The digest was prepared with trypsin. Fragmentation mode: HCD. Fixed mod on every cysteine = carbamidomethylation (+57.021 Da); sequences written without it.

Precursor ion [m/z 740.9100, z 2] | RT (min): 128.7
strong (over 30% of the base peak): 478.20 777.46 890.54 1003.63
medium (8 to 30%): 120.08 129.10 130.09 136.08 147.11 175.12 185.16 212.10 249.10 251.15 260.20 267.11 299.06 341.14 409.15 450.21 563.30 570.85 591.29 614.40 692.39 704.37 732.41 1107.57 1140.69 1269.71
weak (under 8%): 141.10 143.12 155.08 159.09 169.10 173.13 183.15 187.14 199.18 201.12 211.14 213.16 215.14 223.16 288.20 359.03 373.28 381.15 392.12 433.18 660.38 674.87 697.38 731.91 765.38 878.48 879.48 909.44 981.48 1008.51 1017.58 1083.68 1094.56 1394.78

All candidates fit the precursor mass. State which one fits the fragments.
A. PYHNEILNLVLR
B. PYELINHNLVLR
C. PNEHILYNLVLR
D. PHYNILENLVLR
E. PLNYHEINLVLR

C fits best. Matching the b and y ions to the spectrum gives 6 for A, 6 for B, 16 for C, 6 for D and 7 for E.

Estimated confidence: strong
Peak labels: 890.54: y(7), 1003.63: y(8), 777.46: y(6), 478.20: b(4), 175.12: y(1), 1140.69: y(9), 341.14: b(3), 136.08: imm Y, 212.10: b(2), 591.29: b(5), 614.40: y(5), 251.15: int(HI), 450.21: a(4), 570.85: y(9)^2, 267.11: int(EH), 563.30: a(5), 185.16: int(LV-CO), 249.10: int(EH-H2O), 692.39: y(11)^2, 704.37: b(6), 732.41: precursor-NH3^2, 288.20: y(2), 223.16: int(HI-CO), 213.16: int(LV), 981.48: b(8), 381.15: int(NEH), 731.91: precursor-H2O^2, 1094.56: b(9)